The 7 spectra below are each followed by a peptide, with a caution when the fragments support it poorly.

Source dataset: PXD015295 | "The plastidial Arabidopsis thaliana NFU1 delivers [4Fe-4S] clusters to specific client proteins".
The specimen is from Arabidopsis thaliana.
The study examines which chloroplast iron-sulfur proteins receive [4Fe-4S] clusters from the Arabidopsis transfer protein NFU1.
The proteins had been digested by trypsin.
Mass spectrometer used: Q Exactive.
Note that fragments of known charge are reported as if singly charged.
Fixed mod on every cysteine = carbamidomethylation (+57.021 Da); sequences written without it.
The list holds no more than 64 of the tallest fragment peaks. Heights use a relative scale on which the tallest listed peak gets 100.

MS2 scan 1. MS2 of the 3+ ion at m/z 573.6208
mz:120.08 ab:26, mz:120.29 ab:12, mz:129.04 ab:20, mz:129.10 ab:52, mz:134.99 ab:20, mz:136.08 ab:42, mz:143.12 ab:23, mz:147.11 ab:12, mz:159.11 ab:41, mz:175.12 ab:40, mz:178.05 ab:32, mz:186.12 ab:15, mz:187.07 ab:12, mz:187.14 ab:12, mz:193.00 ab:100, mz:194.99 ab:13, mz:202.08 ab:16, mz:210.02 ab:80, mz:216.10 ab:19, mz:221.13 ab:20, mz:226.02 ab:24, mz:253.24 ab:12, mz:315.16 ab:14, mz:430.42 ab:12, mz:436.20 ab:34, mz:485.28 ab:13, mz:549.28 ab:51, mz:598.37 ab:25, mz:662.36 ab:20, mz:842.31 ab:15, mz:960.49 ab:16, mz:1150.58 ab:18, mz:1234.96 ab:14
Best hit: SGGIQGGISNGEIINM[+15.9949]R
Estimated probability: 90%
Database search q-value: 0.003
Interpreted peaks: 175.12 (y1) | 436.20 (y3) | 549.28 (y4) | 662.36 (y5) | 202.08 (b3) | 315.16 (b4) | 485.28 (y4-CH4SO)

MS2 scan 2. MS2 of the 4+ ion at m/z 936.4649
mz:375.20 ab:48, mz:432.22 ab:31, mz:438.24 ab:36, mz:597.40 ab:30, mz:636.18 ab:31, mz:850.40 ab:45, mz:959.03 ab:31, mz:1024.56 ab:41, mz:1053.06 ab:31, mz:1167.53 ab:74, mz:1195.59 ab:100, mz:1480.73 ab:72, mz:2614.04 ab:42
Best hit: FVQAGSEVSALLGRM[+15.9949]PSAVGYQPTLSTEM[+15.9949]GTLQER
Estimated probability: 60%
Other possibilities: something unlisted - 40%
Interpreted peaks: 432.22 (y3) | 850.40 (y7) | 1167.53 (y10) | 375.20 (b3)

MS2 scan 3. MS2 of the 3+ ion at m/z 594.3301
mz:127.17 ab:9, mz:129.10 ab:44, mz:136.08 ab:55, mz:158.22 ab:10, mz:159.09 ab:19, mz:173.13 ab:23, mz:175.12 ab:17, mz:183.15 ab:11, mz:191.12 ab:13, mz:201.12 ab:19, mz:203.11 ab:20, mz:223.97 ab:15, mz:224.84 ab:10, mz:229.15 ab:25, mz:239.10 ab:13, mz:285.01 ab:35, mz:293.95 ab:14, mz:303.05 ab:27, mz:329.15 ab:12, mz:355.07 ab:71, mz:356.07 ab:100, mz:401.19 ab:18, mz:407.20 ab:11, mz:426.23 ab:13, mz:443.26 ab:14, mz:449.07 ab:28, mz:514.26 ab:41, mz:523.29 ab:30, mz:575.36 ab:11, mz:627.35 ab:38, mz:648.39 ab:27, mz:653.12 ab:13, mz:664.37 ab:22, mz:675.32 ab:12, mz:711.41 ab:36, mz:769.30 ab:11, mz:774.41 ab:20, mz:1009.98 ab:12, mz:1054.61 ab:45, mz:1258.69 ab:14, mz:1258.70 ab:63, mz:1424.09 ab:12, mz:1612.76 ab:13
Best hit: RVEELFGKIWPPPNV
Estimated probability: 90%
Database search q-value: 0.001
Interpreted peaks: 426.23 (y4) | 523.29 (y5) | 514.26 (b4) | 627.35 (b5) | 774.41 (b6) | 1258.70 (b10) | 1054.61 (b9-H2O) | 159.09 (imm W)

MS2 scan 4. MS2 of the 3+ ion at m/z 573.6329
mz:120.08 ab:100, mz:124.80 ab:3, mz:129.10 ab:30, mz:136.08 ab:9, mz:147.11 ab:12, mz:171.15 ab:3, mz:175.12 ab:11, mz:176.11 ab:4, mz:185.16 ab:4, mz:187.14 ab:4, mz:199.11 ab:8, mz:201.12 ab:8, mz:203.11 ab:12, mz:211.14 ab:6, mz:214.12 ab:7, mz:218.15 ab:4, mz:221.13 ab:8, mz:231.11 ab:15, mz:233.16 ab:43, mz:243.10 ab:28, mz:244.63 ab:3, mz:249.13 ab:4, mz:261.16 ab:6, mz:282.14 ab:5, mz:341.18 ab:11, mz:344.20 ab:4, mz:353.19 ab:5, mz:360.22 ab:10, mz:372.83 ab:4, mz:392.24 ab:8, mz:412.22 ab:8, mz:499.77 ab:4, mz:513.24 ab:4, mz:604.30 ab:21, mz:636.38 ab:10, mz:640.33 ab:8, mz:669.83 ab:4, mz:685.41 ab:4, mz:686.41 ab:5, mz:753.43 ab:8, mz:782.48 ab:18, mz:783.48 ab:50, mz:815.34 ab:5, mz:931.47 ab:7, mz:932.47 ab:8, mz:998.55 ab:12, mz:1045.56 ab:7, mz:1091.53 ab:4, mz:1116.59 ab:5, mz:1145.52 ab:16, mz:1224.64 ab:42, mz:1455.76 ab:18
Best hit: [-17.0265]-QAVVNPENTFFSVKR
Estimated probability: 90%
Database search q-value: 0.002
Interpreted peaks: 175.12 (y1) | 636.38 (y5) | 998.55 (y8) | 499.77 (y8^2) | 1224.64 (y10) | 669.83 (y11^2) | 282.14 (b3) | 120.08 (imm F)

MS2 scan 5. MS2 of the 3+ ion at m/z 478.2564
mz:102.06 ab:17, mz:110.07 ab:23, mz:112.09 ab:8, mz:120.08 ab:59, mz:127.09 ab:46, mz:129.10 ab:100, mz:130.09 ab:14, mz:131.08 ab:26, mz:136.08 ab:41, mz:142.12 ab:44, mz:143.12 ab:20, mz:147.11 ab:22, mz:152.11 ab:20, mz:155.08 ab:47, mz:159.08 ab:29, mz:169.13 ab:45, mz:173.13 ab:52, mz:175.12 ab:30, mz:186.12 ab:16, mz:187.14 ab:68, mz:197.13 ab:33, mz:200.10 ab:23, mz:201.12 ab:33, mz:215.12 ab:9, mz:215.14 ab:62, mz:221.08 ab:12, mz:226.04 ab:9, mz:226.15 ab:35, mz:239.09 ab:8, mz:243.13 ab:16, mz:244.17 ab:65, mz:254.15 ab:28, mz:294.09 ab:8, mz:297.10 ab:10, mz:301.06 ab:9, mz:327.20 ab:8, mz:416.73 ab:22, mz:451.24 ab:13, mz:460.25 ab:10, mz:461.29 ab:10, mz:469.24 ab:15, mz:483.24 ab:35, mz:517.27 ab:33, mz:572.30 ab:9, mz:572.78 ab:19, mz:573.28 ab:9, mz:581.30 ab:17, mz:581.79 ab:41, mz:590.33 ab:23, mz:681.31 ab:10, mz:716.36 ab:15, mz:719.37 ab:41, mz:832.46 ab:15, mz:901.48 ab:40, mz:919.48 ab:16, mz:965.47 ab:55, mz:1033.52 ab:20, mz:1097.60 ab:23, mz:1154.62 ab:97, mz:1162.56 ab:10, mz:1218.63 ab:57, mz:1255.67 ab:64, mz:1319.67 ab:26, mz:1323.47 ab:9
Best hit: ITGPVGKEM[+15.9949]LM[+15.9949]PK
Estimated probability: 50%
Other possibilities: LTGPVGKEM[+15.9949]LM[+15.9949]PK - 50%
Interpreted peaks, assuming the first: 147.11 (y1) | 244.17 (y2) | 965.47 (y8) | 483.24 (y8^2) | 581.30 (y10^2) | 1218.63 (y11) | 1319.67 (y12) | 215.14 (b2) | 327.20 (b7^2) | 129.10 (y1-H2O) | 130.09 (y1-NH3) | 226.15 (y2-H2O) | 716.36 (y6-CH4SO) | 901.48 (y8-CH4SO) | 451.24 (y8-CH4SO^2) | 1097.60 (y10-CH4SO) | 572.30 (y10-H2O^2) | 1154.62 (y11-CH4SO) | 1255.67 (y12-CH4SO) | 197.13 (b2-H2O) | 254.15 (b3-H2O) | 187.14 (a2) | 102.06 (imm E)

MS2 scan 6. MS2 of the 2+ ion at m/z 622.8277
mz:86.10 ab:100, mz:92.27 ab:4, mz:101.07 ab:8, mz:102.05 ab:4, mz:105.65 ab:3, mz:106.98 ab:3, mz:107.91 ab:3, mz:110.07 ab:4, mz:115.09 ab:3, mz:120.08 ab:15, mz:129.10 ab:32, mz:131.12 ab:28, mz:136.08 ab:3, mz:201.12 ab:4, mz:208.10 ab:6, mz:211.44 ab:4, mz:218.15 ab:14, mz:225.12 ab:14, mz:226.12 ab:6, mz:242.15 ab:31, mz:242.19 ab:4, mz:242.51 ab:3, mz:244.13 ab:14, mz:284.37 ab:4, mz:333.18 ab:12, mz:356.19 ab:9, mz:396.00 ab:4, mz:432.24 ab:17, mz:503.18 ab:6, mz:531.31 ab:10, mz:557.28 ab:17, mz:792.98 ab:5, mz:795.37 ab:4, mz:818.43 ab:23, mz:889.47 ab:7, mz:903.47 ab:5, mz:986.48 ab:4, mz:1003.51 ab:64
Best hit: IQNAGTEVVDAK
Estimated probability: 99%
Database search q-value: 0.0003
Interpreted peaks: 218.15 (y2) | 333.18 (y3) | 432.24 (y4) | 531.31 (y5) | 818.43 (y8) | 889.47 (y9) | 1003.51 (y10) | 242.15 (b2) | 356.19 (b3) | 129.10 (y1-H2O) | 201.12 (y2-NH3) | 986.48 (y10-NH3) | 557.28 (y11-H2O^2) | 225.12 (b2-NH3) | 86.10 (imm L/I) | 101.07 (imm Q) | 102.05 (imm E)

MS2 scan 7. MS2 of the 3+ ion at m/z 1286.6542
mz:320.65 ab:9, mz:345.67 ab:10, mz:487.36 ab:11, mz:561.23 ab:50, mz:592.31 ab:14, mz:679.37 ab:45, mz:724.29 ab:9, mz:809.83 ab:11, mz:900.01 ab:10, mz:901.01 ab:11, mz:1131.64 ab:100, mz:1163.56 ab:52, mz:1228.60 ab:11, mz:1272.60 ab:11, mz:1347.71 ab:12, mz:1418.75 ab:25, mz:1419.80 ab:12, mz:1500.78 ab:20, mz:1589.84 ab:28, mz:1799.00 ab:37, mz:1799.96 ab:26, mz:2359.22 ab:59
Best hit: VAGNGPLGEAEDLLYPGGSFDPLGLATDPEAFAELKVK
Estimated probability: 60%
Other possibilities: something unlisted - 40%
Interpreted peaks: 487.36 (y4) | 1131.64 (y10) | 1347.71 (y12) | 1418.75 (y13) | 1799.00 (y17) | 900.01 (y17^2) | 2359.22 (y23) | 592.31 (b7-NH3) | 561.23 (int PGGSFD)